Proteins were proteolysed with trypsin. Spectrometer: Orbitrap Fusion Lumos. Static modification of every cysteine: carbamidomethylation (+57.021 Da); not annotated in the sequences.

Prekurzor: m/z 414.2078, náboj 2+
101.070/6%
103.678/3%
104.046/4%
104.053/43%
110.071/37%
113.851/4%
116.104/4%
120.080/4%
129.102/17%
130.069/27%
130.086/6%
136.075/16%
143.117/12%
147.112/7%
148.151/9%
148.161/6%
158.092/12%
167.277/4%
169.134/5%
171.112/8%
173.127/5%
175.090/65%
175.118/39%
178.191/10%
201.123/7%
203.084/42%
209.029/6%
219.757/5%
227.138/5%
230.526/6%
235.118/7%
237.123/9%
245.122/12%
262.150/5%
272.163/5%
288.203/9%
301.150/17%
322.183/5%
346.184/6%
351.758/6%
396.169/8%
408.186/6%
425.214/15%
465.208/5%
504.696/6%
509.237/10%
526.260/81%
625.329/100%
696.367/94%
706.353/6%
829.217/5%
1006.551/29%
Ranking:
- MAVTYSR | 99%
Molecular formula: C35H58N10O11S | Calculated mass: 826.4007 Da | Intensity explained: 66% | Measured neutral mass: 826.401 Da | Stretches of unproven order: none
Fragment annotation:
104.053  Imm-M
136.075  Imm-Y
143.117  int AV-CO
158.092  y1-NH3
171.112  int AV
173.127  int VT-CO
175.090  a2
175.118  y1
201.123  int VT
203.084  b2
245.122  y2-NH3
262.150  y2
408.186  y3-NH3
425.214  y3
509.237  y4-NH3
526.260  y4
625.329  y5
696.367  y6